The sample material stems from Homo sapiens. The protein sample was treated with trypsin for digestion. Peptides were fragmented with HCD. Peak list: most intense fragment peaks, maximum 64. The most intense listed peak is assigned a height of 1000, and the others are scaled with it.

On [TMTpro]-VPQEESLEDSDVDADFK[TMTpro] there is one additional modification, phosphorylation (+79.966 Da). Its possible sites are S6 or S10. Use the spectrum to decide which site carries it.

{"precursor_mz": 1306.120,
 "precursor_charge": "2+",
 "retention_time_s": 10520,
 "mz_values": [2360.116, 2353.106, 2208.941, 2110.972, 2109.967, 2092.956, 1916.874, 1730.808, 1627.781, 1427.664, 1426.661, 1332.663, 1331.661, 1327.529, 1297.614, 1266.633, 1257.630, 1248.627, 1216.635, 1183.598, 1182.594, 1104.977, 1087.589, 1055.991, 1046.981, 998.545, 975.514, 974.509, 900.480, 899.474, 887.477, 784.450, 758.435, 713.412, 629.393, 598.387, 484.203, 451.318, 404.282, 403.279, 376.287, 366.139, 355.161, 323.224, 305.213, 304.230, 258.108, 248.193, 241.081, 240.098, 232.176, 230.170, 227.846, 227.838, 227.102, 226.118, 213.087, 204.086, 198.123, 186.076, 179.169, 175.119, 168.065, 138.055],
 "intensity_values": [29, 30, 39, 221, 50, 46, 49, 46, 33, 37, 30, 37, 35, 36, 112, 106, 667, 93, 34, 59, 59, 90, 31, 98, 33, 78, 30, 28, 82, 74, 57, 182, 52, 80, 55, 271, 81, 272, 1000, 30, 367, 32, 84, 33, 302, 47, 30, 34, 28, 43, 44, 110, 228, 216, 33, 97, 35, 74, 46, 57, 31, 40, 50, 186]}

The site is S10, and the peptide is written [TMTpro]-VPQEESLEDS[Phospho]DVDADFK[TMTpro]. For b7 at 1087.589, b8 at 1216.635 and b9 at 1331.661, S10 gives a match and placement on S6 gives none.

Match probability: 99%
Annotation: 198.123 internal-PQ-CO; 226.118 internal-PQ; 240.098 internal-QE-H2O; 258.108 internal-QE; 305.213 tag ion; 355.161 internal-PQE; 376.287 a1; 404.282 b1; 451.318 y1; 484.203 internal-PQEE; 598.387 y2; 629.393 b3; 713.412 y3; 758.435 b4; 784.450 y4; 887.477 b5; 899.474 y5; 900.480 y5 M+1; 974.509 b6; 975.514 b6 M+1; 998.545 y6; 1087.589 b7; 1182.594 y8-H3PO4; 1183.598 y8-H3PO4 M+1; 1216.635 b8; 1331.661 b9; 1332.663 b9 M+1; 1426.661 y10-H3PO4; 1427.664 y10-H3PO4 M+1; 2109.967 y16-H3PO4